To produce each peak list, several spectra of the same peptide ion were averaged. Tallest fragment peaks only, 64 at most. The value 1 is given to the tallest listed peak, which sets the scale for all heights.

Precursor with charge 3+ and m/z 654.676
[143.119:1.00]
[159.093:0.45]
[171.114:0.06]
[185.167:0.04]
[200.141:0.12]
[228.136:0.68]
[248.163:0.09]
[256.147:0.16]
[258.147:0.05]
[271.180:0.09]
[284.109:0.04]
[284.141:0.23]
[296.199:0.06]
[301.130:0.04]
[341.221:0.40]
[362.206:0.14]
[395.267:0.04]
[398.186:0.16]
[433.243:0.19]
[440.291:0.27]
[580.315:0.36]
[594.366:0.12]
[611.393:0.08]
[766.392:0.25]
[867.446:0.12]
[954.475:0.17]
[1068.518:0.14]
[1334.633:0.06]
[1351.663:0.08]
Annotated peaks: a2+ at 143.119, immonium W at 159.093, b2+ at 171.114, y2+ at 248.163, int. PW-CO at 256.147, int. PW at 284.141, int. WN at 301.130, y3+ at 362.206, int. PWN at 398.186, y4+ at 433.243, y5+ at 580.315, y6+ at 766.392, y7+ at 867.446, y8+ at 954.475, y9+ at 1068.518, y11-NH3+ at 1334.633, y11+ at 1351.663
Proposed peptides:
- LGIVK(+100.02)PWNSTWFANTK (very strong)
Modifications: succinylation on K5
Monoisotopic mass: 1961.0047 Da
Cleavages seen: 10 of 15

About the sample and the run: The sample is from Escherichia coli. Fragmentation type: HCD.